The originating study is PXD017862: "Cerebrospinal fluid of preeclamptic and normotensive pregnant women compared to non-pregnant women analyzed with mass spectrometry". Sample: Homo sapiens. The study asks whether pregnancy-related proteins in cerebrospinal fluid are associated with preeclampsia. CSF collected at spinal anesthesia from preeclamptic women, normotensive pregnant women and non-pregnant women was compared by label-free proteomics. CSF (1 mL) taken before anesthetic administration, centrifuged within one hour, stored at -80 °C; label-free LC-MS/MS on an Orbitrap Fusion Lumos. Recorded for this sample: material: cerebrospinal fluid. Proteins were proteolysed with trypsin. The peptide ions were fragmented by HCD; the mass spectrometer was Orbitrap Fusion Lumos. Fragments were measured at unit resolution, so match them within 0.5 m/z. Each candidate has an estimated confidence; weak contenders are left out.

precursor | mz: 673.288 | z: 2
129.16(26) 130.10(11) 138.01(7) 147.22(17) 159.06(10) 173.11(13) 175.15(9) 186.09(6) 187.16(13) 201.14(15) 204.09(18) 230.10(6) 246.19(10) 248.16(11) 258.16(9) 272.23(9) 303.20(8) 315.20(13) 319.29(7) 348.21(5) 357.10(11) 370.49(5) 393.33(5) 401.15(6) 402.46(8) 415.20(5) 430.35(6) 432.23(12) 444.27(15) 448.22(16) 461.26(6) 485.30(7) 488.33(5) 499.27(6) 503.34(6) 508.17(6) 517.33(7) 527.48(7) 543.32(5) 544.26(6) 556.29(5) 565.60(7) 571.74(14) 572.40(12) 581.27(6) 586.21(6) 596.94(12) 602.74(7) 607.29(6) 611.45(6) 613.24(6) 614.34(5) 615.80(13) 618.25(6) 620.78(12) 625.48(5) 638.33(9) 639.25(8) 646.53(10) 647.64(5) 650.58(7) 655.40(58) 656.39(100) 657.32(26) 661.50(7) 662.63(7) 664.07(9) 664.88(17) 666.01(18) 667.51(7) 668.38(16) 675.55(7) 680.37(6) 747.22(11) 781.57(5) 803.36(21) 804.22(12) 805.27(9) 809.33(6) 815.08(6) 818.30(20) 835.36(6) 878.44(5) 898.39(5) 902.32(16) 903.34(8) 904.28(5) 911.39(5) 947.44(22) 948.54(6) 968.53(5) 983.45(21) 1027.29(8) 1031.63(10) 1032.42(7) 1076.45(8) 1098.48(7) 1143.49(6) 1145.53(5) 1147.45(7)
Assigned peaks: 129.16: y1-H2O | 147.22: y1 | 159.06: a2 | 187.16: b2 | 230.10: y2-H2O | 248.16: y2 | 315.20: b3 | 319.29: y3 | 402.46: y7²⁺ | 430.35: y4-H2O | 444.27: b4 | 448.22: y4 | 543.32: b5 | 615.80: y11²⁺ | 680.37: b6 | 803.36: y7 | 804.22: y7 M+1 | 898.39: b8 | 902.32: y8 | 903.34: y8 M+1 | 1027.29: b9 | 1031.63: y9 | 1098.48: b10
Top hit: DAQEVHCDEATK
Confidence in the match: confident
Elemental formula: C53H84N16O23S
Calculated monoisotopic mass: 1344.5616 Da
Intensity explained: 24%
Backbone bonds with an ion: 10 of 11
From protein: Biotinidase (BTD, P43251)
Protein positions: 374-385
Measured neutral mass: 1344.561 Da
Residues whose order the peaks leave open: C7-D8